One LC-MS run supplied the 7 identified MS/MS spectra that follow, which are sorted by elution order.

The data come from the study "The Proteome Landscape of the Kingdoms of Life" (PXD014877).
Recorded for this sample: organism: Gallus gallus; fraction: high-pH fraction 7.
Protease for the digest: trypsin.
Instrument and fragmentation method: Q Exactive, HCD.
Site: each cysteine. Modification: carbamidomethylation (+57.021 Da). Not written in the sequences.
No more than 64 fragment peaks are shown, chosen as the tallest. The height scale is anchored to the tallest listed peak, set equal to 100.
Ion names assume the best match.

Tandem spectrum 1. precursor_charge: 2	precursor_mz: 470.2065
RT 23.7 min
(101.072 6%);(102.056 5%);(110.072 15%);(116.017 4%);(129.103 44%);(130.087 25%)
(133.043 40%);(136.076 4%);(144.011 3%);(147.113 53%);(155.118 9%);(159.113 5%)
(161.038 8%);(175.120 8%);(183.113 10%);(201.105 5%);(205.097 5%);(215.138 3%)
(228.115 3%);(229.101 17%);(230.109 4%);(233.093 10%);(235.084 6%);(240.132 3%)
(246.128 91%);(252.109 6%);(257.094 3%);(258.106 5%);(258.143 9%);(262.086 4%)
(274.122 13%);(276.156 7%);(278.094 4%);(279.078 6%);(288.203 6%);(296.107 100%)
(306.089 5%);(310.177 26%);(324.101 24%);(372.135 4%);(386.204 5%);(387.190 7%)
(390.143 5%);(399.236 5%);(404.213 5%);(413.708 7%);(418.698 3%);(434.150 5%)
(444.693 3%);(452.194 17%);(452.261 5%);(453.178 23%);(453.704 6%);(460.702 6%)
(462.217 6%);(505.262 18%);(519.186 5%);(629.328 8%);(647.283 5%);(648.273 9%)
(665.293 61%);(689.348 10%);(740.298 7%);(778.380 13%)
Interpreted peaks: 147.113 -> y1, 276.156 -> y2, 404.213 -> y3, 505.262 -> y4, 665.293 -> y5, 778.380 -> y6, 274.122 -> b2, 434.150 -> b3, 129.103 -> y1-H2O, 130.087 -> y1-NH3, 258.143 -> y2-H2O, 386.204 -> y3-H2O, 387.190 -> y3-NH3, 647.283 -> y5-H2O, 648.273 -> y5-NH3, 133.043 -> a1, 246.128 -> a2, 460.702 -> precursor-H2O 2+, 262.086 -> int(CT), 372.135 -> int(CTQ-H2O), 390.143 -> int(CTQ), 519.186 -> int(CTQE), 101.072 -> immonium Q, 102.056 -> immonium E
Putative IDs:
1. CLCTQEK isolated at M+1 (99%)

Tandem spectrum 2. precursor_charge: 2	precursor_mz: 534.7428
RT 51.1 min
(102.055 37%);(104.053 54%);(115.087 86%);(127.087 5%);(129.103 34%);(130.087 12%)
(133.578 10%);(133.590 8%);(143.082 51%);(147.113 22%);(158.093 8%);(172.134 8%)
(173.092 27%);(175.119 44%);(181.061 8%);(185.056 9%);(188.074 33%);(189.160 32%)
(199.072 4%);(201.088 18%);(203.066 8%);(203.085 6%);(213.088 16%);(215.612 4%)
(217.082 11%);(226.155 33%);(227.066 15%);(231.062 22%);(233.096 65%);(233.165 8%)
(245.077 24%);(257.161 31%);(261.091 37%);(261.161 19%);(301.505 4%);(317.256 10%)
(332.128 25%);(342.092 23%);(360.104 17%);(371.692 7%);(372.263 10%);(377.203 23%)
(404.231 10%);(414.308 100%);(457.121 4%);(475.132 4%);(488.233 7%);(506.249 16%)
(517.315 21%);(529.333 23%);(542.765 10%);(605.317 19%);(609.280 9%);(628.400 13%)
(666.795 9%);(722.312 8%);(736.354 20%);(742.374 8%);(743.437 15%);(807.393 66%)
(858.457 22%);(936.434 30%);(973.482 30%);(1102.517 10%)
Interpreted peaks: 147.113 -> y1, 377.203 -> y3, 506.249 -> y4, 605.317 -> y5, 736.354 -> y6, 807.393 -> y7, 936.434 -> y8, 261.091 -> b2, 332.128 -> b3, 129.103 -> y1-H2O, 130.087 -> y1-NH3, 488.233 -> y4-H2O, 233.096 -> a2, 102.055 -> immonium E, 104.053 -> immonium M
Putative IDs:
1. MEAMVETEK isolated at M+1 (99%)

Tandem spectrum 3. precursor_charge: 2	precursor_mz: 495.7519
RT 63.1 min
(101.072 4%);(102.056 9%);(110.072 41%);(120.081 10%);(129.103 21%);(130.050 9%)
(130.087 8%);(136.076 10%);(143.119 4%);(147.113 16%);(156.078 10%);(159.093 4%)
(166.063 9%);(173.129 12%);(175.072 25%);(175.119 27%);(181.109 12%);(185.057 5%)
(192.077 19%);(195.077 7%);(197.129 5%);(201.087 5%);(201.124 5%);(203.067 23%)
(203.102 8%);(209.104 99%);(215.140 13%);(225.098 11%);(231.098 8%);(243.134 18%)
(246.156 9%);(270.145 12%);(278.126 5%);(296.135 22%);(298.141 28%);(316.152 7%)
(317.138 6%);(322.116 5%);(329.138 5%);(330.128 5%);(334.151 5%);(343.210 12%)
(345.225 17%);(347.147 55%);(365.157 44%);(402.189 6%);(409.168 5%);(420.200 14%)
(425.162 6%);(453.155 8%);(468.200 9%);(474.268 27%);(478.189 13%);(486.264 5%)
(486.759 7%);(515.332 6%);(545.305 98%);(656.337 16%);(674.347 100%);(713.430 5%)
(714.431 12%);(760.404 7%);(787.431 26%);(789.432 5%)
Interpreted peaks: 175.119 -> y1, 246.156 -> y2, 345.225 -> y3, 474.268 -> y4, 545.305 -> y5, 674.347 -> y6, 787.431 -> y7, 203.067 -> b2, 316.152 -> b3, 656.337 -> y6-H2O, 185.057 -> b2-H2O, 298.141 -> b3-H2O, 175.072 -> a2, 330.128 -> int(EAE), 102.056 -> immonium E
Putative IDs:
1. DSLEAEVAR isolated at M+1 (99%)

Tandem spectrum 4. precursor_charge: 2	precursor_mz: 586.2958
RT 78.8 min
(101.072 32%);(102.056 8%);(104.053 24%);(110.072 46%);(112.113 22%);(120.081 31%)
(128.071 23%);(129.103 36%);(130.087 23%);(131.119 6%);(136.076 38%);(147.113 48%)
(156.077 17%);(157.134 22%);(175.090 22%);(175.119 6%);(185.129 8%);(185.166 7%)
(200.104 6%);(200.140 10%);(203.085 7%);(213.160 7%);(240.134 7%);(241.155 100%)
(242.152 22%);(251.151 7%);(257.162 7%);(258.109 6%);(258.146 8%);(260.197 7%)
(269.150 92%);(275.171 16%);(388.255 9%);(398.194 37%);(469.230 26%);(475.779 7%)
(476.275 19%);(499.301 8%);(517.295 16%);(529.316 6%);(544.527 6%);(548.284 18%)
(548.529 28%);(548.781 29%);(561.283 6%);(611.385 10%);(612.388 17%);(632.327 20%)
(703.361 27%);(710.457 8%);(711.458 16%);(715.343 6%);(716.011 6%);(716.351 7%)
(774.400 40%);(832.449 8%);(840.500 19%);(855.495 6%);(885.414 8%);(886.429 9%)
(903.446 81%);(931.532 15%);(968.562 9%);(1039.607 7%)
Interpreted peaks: 147.113 -> y1, 275.171 -> y2, 388.255 -> y3, 517.295 -> y4, 632.327 -> y5, 703.361 -> y6, 774.400 -> y7, 903.446 -> y8, 269.150 -> b2, 398.194 -> b3, 469.230 -> b4, 129.103 -> y1-H2O, 130.087 -> y1-NH3, 257.162 -> y2-H2O, 258.146 -> y2-NH3, 886.429 -> y8-NH3, 112.113 -> a1, 241.155 -> a2, 242.152 -> int(LQ), 258.109 -> int(AAD), 101.072 -> immonium Q, 102.056 -> immonium E
Putative IDs:
1. (+26.02)-IEEAADELQK (90%)

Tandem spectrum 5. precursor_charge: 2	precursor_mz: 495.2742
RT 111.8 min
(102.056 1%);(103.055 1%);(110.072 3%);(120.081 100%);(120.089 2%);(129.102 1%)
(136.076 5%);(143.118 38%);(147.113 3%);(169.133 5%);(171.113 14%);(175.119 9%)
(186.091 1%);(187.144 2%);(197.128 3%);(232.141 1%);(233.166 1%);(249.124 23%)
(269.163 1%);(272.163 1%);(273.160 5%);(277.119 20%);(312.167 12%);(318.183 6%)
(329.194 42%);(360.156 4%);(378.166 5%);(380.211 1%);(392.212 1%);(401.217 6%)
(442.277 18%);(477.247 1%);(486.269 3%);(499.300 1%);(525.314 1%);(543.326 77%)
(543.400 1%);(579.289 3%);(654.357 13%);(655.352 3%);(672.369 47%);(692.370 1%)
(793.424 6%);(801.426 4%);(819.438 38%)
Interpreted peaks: 175.119 -> y1, 232.141 -> y2, 329.194 -> y3, 442.277 -> y4, 543.326 -> y5, 672.369 -> y6, 819.438 -> y7, 171.113 -> b2, 318.183 -> b3, 312.167 -> y3-NH3, 525.314 -> y5-H2O, 654.357 -> y6-H2O, 801.426 -> y7-H2O, 401.217 -> y7-H2O 2+, 143.118 -> a2, 486.269 -> precursor-H2O 2+, 249.124 -> int(FE-CO), 277.119 -> int(FE), 360.156 -> int(FET-H2O), 378.166 -> int(FET), 102.056 -> immonium E, 120.081 -> immonium F
Putative IDs:
1. GLFETLPGR (99%)

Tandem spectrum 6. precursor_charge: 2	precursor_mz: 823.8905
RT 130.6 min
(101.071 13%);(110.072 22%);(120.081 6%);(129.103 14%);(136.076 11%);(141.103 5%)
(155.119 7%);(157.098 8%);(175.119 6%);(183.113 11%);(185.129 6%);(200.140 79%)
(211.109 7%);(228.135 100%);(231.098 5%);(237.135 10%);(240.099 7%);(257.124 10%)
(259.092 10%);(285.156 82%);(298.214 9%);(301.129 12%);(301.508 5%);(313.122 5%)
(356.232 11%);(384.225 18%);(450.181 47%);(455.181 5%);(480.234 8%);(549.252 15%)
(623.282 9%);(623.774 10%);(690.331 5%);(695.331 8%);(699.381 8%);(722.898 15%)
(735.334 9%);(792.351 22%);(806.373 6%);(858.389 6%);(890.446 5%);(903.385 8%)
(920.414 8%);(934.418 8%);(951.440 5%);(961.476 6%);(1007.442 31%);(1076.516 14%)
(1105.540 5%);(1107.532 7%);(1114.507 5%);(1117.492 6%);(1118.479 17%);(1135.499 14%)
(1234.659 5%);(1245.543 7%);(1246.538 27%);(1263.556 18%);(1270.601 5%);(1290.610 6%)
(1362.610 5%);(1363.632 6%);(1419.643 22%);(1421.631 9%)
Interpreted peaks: 313.122 -> y2, 450.181 -> y3, 549.252 -> y4, 735.334 -> y5, 792.351 -> y6, 920.414 -> y7, 1007.442 -> y8, 1135.499 -> y9, 1263.556 -> y10, 1419.643 -> y12, 228.135 -> b2, 285.156 -> b3, 384.225 -> b4, 903.385 -> y7-NH3, 1117.492 -> y9-H2O, 1118.479 -> y9-NH3, 1245.543 -> y10-H2O, 1246.538 -> y10-NH3, 623.282 -> y10-H2O 2+, 623.774 -> y10-NH3 2+, 211.109 -> b2-NH3, 200.140 -> a2, 356.232 -> a4, 129.103 -> int(GV-CO), 157.098 -> int(GV), 237.135 -> int(VH), 257.124 -> int(QQ), 301.129 -> int(HY), 480.234 -> int(GWVH), 101.071 -> immonium Q, 110.072 -> immonium H, 136.076 -> immonium Y
Putative IDs:
1. NLGVQQSQGWVHYM (99%)

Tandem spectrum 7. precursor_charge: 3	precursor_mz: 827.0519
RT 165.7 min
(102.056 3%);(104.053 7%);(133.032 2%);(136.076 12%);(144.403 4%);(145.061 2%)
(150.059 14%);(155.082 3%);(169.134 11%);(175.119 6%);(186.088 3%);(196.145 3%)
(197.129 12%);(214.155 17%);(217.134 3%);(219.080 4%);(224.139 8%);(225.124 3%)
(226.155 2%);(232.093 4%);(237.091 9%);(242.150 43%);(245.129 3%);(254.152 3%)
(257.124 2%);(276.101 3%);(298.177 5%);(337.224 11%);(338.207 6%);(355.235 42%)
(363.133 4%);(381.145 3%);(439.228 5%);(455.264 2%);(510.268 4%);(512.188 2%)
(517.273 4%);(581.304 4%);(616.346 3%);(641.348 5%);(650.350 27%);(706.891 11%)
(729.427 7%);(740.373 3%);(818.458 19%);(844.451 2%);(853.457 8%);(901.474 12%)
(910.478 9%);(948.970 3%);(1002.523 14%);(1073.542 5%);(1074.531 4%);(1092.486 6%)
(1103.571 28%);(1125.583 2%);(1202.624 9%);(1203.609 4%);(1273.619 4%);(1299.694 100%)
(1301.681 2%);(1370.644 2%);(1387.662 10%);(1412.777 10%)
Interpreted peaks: 150.059 -> y1, 237.091 -> y2, 381.145 -> y4, 512.188 -> y5, 1092.486 -> y12, 245.129 -> b2, 455.264 -> b4, 740.373 -> b9, 853.457 -> b10, 910.478 -> b11, 1073.542 -> b12, 1273.619 -> b14, 1387.662 -> b15, 219.080 -> y2-H2O, 276.101 -> y3-H2O, 363.133 -> y4-H2O, 1370.644 -> b15-NH3, 217.134 -> a2, 102.056 -> immonium E, 104.053 -> immonium M, 136.076 -> immonium Y
Putative IDs:
1. FPPLGGGGGIGYEANPGVGQAAMSGSM (90%)